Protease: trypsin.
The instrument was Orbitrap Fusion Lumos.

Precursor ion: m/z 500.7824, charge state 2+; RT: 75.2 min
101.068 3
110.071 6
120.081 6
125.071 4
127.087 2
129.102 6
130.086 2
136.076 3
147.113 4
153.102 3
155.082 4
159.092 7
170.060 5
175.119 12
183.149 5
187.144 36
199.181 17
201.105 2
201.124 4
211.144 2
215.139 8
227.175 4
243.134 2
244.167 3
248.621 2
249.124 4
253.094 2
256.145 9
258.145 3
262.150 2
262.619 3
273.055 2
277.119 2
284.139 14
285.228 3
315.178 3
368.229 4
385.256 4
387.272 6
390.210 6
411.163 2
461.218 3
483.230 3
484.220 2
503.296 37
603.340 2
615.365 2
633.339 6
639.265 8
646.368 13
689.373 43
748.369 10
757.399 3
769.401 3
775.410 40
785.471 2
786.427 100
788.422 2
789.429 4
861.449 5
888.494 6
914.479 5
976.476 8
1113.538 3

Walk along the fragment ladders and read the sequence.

From precursor m/z 500.7824 and charge 2+, the neutral mass comes to 999.550 Da.

y ladder, read from the C-terminal end, beginning with water plus a proton (19.018):
y1 175.119: +156.101 = R
y2 262.150: +87.031 = S
y3 390.210: +128.060 = Q
y4 503.296: +113.086 = L/I
y5 689.373: +186.077 = W
y6 786.427: +97.054 = P
Step from the final y ion to the whole peptide (MH+): 214.13 = possibly L/I + T (order not shown)

Result: <gap 214.13>PWLQSR, incomplete where a mass is shown. L is written for L/I.

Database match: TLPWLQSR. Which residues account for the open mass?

TL accounts for the 214.13 gap (calc. 214.132).
Calculated mass 999.550 Da; observed 999.550 Da.

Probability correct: 0.99
Fragment ions:
159.092,imm(W)
175.119,y1
183.149,int LP-CO
187.144,a2
211.144,int LP
215.139,b2
256.145,int PW-CO
262.150,y2
284.139,int PW
390.210,y3
503.296,y4
689.373,y5
769.401,y6-NH3
786.427,y6
Probably mixed in: LIEFNPIR, 2+, precursor 501.29. Ions: b2 227.175, y3 385.256, y5 646.368, y6 775.410, y7 888.494